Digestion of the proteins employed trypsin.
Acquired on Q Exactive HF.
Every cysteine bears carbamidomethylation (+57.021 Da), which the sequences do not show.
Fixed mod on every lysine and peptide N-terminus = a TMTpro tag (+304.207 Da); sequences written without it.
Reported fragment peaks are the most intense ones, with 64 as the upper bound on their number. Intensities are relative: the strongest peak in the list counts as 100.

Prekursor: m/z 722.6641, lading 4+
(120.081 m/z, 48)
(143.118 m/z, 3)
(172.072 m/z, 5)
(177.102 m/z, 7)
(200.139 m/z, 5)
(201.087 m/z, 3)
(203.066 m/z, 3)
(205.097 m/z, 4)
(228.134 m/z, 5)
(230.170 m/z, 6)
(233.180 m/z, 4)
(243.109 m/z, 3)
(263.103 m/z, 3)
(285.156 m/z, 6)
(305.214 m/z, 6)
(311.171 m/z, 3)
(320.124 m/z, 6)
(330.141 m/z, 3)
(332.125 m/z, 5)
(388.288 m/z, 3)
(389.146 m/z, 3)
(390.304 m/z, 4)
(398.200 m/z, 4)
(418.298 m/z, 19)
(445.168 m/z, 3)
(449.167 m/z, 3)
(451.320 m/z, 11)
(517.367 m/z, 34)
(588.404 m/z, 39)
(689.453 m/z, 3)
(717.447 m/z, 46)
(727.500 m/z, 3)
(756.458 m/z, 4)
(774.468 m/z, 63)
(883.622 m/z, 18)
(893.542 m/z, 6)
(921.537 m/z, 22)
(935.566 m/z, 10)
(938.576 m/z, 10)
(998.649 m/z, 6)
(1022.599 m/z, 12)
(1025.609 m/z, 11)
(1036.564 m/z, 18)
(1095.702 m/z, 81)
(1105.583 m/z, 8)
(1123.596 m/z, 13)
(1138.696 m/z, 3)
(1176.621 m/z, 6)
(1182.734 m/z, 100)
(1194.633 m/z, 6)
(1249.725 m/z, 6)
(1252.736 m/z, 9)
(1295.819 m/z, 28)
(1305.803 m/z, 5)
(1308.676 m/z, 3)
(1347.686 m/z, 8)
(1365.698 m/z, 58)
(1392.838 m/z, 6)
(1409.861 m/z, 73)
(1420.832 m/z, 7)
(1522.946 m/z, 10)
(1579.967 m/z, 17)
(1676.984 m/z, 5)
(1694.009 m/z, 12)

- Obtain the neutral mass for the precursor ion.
  In daltons, 2886.627, from (m/z − 1.00728) × 4.

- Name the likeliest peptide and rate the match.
  LVAEGFDSANGINISPDKK (0.99)

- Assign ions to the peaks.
  451.320 y1 +K; 883.622 y2 +K; 998.649 y3 +D; 1095.702 y4 +P; 1182.734 y5 +S; 1295.819 y6 +I; 1409.861 y7 +N; 1522.946 y8 +I; 1579.967 y9 +G; 1694.009 y10 +N; 418.298 b1 +L; 517.367 b2 +V; 588.404 b3 +A; 717.447 b4 +E; 774.468 b5 +G; 921.537 b6 +F; 1036.564 b7 +D; 1123.596 b8 +S; 1194.633 b9 +A; 1308.676 b10 +N; 1365.698 b11 +G; 1392.838 y7-NH3; 1676.984 y10-NH3; 756.458 b5-H2O; 1105.583 b8-H2O; 1176.621 b9-H2O; 1347.686 b11-H2O; 390.304 a1; 689.453 a4; 893.542 a6; 172.072 internal NG; 177.102 internal GF-CO; 200.139 internal IN-CO; 201.087 internal AE; 203.066 internal DS; 205.097 internal GF; 228.134 internal IN; 243.109 internal ANG; 263.103 internal FD; 285.156 internal NGI; 320.124 internal GFD; 330.141 internal SANG; 449.167 internal EGFD; 120.081 imm(F); 305.214 whole tag

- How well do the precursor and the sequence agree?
  By calculation the m/z is 722.6641, which means an error of 0.0 ppm.

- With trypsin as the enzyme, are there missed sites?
  1 skipped, after K18.

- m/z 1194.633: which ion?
  m/z 1194.633, ion b9, the first 9 residues (LVAEGFDSA), charge 1+.